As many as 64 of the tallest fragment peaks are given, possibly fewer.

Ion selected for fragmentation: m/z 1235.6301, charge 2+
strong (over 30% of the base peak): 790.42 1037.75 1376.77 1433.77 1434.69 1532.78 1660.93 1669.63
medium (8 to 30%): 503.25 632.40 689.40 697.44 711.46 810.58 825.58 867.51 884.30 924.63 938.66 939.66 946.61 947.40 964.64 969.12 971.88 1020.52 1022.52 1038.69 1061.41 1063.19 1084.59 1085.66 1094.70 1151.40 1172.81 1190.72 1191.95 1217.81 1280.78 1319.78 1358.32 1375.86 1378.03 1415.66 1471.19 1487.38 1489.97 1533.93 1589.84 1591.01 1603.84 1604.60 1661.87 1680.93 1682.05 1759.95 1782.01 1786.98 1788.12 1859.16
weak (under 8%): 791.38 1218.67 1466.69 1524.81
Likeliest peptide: IILEIEVGAVGGEEDGVTGEINEK, confident
Modified residues: none
Elemental formula: C106H176N26O41
Calculated monoisotopic mass: 2469.2486 Da
Share of listed intensity explained: 62%
Bond coverage: 13 of 23
Order not shown by the fragments: I1-E6, E14-D15, G16-V17, I21-K24
Matched peaks:
mz,ion
503.25,y4
632.40,y5
689.40,y6
790.42,y7
946.61,y9
1190.72,y11
1319.78,y12
1376.77,y13
1433.77,y14
1532.78,y15
1603.84,y16
1660.93,y17
1759.95,y18
711.46,b6
810.58,b7
867.51,b8
938.66,b9
1037.75,b10
1094.70,b11
1280.78,b13
1524.81,b15
1680.93,b17
1782.01,b18
791.38,y7 13C
939.66,b9 13C
1038.69,b10 13C
1434.69,y14 13C
1533.93,y15 13C
1661.87,y17 13C
1682.05,b17 13C

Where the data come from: Source species: Cutibacterium granulosum DSM 20700. Cleavage enzyme: trypsin. Fragment spectra were generated by CID and measured on Orbitrap Fusion Lumos. Fragment m/z values are accurate only to about 0.5.